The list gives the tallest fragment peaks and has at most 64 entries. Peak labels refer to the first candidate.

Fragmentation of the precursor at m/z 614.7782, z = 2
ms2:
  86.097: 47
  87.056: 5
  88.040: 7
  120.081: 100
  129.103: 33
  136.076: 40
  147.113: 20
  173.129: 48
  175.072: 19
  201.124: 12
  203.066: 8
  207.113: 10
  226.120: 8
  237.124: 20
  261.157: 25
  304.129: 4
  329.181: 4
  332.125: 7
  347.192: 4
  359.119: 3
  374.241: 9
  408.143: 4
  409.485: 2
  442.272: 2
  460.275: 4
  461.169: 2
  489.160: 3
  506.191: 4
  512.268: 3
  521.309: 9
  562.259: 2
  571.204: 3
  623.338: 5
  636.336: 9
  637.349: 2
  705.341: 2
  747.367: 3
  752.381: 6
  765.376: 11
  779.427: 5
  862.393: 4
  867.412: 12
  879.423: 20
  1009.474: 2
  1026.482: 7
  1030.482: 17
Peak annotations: 147.113 y1+ | 261.157 y2+ | 374.241 y3+ | 521.309 y4+ | 636.336 y5+ | 765.376 y6+ | 879.423 y7+ | 1026.482 y8+ | 203.066 b2+ | 129.103 y1-H2O+ | 747.367 y6-H2O+ | 862.393 y7-NH3+ | 332.125 b3-H2O+ | 88.040 a1+ | 175.072 a2+ | 359.119 int. NED | 506.191 int. FNED | 86.097 imm. L/I | 87.056 imm. N | 120.081 imm. F
Assignment: DSFNEDFLNK
P(correct): 99%
Not ruled out: none found
Monoisotopic mass: 1227.5408 Da
Precursor mass error: +0.9 ppm
Share of listed intensity explained: 61%
Cleavages seen: 8 of 9
Species: Plasmodium falciparum
Precursor neutral mass: 1227.542 Da
Residues the ladder does not order: D1-S2

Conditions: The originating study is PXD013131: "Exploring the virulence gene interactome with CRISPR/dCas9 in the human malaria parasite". The sample material stems from Plasmodium falciparum 3D7. Formaldehyde cross-linked ring-stage parasites, nuclear chromatin sonicated, anti-HA immunoprecipitation of dCas9-3HA, on-bead trypsin/LysC digestion, C18 StageTip desalting; nanoLC-MS/MS data-dependent label-free on Q Exactive HF-X. Sample details: strain: 3D7. Digestion was done with trypsin. Fragmentation was carried out by HCD, with Q Exactive HF-X as the instrument.